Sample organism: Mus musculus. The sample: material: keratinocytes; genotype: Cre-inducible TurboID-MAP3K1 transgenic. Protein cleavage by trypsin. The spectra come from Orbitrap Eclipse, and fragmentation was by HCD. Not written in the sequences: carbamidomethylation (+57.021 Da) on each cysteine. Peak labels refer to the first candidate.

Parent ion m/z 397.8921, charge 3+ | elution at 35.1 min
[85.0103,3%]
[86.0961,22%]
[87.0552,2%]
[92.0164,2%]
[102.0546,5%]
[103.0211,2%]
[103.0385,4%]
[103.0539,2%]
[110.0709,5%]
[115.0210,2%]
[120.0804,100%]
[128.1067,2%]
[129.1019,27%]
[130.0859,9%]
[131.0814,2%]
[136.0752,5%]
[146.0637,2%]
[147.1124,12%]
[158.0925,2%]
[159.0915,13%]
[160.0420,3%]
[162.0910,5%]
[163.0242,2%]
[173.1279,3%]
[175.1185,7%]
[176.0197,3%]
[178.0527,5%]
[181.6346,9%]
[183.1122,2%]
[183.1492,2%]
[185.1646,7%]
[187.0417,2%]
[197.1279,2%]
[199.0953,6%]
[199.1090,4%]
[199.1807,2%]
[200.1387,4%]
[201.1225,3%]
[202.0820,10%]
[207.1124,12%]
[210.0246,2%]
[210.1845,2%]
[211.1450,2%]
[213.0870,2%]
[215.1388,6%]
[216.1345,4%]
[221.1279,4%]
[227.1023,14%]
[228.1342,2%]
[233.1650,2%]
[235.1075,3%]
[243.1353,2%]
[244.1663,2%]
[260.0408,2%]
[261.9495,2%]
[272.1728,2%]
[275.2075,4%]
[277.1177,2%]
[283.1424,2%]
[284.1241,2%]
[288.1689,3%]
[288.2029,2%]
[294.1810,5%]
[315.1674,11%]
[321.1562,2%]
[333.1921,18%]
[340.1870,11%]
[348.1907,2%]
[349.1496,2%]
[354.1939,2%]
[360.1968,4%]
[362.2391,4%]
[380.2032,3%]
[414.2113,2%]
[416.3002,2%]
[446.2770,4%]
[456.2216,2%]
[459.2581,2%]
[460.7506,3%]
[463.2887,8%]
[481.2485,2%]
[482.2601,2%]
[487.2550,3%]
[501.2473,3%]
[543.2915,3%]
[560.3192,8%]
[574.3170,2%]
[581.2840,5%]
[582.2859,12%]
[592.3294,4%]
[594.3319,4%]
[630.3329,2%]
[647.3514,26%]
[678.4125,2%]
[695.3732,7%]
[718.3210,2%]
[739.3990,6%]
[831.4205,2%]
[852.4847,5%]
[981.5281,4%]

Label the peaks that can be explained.
120.08 [immonium F], 129.10 [y1-18], 86.10 [immonium L/I], 147.11 [y1], 340.19 [b3], 130.09 [y1-17], 463.29 [y4], 739.40 [y6], 852.48 [y7], 102.05 [immonium E], 360.20 [y9(3+)], 362.24 [y3], 592.33 [y5], 275.21 [y2], 981.53 [y8], 487.26 [int(PELF)], 183.15 [a2], 482.26 [y8-18(2+)], 574.32 [y5-18], 211.15 [b2]

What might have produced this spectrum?
  LPELFETSKK	near certain